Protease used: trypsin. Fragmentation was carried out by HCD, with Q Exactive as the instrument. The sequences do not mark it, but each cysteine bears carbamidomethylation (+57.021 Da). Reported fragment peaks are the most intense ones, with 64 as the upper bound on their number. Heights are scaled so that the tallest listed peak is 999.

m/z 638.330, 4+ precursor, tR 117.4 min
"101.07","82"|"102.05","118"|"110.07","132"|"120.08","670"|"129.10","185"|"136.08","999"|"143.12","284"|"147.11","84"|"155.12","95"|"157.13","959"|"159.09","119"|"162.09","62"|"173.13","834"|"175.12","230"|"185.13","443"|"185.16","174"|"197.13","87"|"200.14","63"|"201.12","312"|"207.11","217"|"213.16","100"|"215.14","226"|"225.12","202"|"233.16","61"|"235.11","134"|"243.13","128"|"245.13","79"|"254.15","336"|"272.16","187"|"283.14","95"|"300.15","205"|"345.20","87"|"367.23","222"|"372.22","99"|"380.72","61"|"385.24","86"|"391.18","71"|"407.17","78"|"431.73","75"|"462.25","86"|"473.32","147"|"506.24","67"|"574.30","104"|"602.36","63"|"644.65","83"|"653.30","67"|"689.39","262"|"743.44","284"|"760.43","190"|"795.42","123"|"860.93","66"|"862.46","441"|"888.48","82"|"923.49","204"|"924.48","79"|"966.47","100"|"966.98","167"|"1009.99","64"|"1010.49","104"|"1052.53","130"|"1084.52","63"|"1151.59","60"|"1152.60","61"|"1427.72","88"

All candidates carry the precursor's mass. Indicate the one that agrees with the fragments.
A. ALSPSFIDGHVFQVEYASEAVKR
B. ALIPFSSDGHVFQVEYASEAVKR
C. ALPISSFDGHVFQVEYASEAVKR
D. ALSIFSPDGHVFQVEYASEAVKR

Option: D; peptide: ALSIFSPDGHVFQVEYASEAVKR. Matched b and y fragment ions: 14 for A, 13 for B, 13 for C and 18 for D.

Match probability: 99%
Assigned peaks: 175.12: y1, 473.32: y4, 602.36: y5, 689.39: y6, 345.20: y6^2, 760.43: y7, 380.72: y7^2, 254.15: y7^3, 923.49: y8, 462.25: y8^2, 1052.53: y9, 1151.59: y10, 966.47: y17^2, 644.65: y17^3, 1009.99: y18^2, 185.13: b2, 272.16: b3, 385.24: b4, 367.23: b4-H2O, 157.13: a2, 173.13: internal LS-CO, 201.12: internal LS, 207.11: internal FS-CO, 235.11: internal FS, 300.15: internal EAV, 407.17: internal PDGH, 506.24: internal PDGHV, 653.30: internal PDGHVF, 101.07: immonium Q, 102.05: immonium E, 110.07: immonium H, 120.08: immonium F, 136.08: immonium Y, 1010.49: y18^2 isotope, 1152.60: y10 isotope